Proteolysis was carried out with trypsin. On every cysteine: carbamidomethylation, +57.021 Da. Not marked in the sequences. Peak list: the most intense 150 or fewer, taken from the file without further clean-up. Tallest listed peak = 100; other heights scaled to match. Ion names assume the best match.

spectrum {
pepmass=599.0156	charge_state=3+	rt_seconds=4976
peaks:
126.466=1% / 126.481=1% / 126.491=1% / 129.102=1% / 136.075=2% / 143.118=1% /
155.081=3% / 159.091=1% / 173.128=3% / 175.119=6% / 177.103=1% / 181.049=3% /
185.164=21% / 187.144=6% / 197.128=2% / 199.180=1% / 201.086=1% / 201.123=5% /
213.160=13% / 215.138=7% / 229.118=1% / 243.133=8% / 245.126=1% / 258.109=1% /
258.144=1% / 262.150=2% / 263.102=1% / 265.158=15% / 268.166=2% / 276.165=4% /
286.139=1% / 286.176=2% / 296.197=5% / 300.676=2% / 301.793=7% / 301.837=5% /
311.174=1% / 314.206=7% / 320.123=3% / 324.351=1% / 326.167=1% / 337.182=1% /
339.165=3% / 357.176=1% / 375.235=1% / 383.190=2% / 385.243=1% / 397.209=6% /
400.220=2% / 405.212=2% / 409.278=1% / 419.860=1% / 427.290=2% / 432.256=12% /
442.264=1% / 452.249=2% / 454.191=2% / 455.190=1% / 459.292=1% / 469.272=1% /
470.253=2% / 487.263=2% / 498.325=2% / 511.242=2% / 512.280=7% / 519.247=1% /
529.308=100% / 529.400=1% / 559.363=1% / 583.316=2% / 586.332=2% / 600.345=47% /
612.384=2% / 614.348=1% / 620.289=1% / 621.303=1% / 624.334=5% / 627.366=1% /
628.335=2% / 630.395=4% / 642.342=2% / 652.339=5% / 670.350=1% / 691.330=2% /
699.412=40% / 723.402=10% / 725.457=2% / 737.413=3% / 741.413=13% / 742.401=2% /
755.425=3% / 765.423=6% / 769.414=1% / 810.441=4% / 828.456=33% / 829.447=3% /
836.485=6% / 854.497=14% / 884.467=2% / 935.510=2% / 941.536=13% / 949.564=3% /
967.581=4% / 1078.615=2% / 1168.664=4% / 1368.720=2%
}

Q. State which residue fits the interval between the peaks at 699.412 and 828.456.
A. It works out to 129.044, which fits glutamate (E) (residue mass 129.043).

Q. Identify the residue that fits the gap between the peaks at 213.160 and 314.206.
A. A gap of 101.046 fits threonine (T), residue mass 101.048.

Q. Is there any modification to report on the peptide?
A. No, nothing to report.

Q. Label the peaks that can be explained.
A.
175.119,y(1)
262.150,y(2)
375.235,y(3)
432.256,y(4)
529.308,y(5)
265.158,y(5)(2+)
300.676,y(6)(2+)
699.412,y(7)
828.456,y(8)
941.536,y(9)
1168.664,y(12)
213.160,b(2)
314.206,b(3)
427.290,b(4)
498.325,b(5)
627.366,b(6)
741.413,b(8)
854.497,b(9)
967.581,b(10)
245.126,y(2)-NH3
512.280,y(5)-NH3
583.316,y(6)-NH3
810.441,y(8)-H2O
296.197,b(3)-H2O
409.278,b(4)-H2O
723.402,b(8)-H2O
836.485,b(9)-H2O
949.564,b(10)-H2O
1078.615,b(11)-H2O
185.164,a(2)
155.081,PG internal
173.128,LS-CO internal
187.144,IT-CO internal
197.128,IT-H2O internal
201.086,AE internal
201.123,LS internal
215.138,IT internal
229.118,EV internal
243.133,LE internal
258.109,AEG internal
258.144,GLS internal
268.166,VAP internal
286.176,TLA internal
357.176,EGGL internal
397.209,EVAP internal

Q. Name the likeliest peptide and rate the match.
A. VITLAEGGLLEVAPGLSR, high, 99%